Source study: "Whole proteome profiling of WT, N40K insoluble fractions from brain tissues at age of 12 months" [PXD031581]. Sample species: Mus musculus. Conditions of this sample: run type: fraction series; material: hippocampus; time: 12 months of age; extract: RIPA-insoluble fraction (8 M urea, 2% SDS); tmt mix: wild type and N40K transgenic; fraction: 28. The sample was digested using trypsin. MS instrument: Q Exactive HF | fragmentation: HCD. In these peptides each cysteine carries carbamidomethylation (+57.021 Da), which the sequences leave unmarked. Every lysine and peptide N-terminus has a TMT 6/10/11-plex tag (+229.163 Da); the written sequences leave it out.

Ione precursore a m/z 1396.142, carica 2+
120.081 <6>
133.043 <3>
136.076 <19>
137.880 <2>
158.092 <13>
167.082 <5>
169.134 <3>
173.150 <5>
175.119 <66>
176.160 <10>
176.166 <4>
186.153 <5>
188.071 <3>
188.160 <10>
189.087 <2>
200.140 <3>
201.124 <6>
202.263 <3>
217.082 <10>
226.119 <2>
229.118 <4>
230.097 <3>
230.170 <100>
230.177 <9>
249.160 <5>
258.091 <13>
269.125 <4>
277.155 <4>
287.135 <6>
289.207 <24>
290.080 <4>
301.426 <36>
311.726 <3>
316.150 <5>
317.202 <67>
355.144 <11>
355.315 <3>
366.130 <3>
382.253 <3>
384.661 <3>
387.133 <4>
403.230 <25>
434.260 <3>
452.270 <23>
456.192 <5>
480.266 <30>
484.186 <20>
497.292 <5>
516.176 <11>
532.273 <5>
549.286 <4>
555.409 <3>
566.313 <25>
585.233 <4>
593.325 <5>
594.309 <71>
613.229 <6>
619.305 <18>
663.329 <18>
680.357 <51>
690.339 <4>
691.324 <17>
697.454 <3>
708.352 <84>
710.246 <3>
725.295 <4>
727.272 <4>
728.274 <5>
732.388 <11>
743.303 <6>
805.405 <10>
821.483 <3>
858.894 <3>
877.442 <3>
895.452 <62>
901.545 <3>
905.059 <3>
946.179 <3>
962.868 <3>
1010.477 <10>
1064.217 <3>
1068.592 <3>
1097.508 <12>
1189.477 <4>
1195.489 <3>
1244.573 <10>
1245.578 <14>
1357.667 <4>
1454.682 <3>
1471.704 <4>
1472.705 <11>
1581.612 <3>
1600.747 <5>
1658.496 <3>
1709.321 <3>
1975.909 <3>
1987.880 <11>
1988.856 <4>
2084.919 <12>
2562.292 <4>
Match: SYNNPPCEENLFSDYISEVER
Confidence: 99%
Competing matches: n/a
Mods: only the fixed ones
Elemental formula: C118[13C]4H180N29[15N]O43S
Theoretical neutral mass: 2790.2646 Da
Explained intensity: 78%
Protein match: Glutamate receptor ionotropic, NMDA 2B (Grin2b, Q01097)
Position in protein: 948-968
Taxon: Mus musculus
Observed mass: 2790.269 Da
Order taken from the database: P6-E8, V19-E20
Fragment annotation: 120.081 (imm(F)), 133.043 (imm(C(cam))), 136.076 (imm(Y)), 158.092 (y1-17), 175.119 (y1), 189.087 (int. SE-28), 201.124 (int. IS), 217.082 (int. SE), 229.118 (int. EV), 230.097 (int. PC-28), 230.170 (whole tag), 249.160 (int. YI-28), 258.091 (int. PC), 277.155 (int. YI), 287.135 (y2-17), 289.207 (a1), 290.080 (int. CE), 316.150 (int. SEV), 317.202 (b1), 355.144 (int. PPC), 366.130 (int. SDY), 387.133 (int. PCE), 403.230 (y3), 452.270 (a2), 480.266 (b2), 484.186 (int. PPCE), 516.176 (int. PCEE), 532.273 (y4), 566.313 (a3), 594.309 (b3), 613.229 (int. PPCEE), 619.305 (y5), 680.357 (a4), 690.339 (b4-18), 691.324 (b4-17), 708.352 (b4), 727.272 (int. PPCEEN), 732.388 (y6), 743.303 (int. PCEENL), 805.405 (b5), 877.442 (y7-18), 895.452 (y7), 1010.477 (y8), 1097.508 (y9), 1244.573 (y10), 1245.578 (y10 M+1), 1357.667 (y11), 1454.682 (y12-17), 1471.704 (y12), 1600.747 (y13)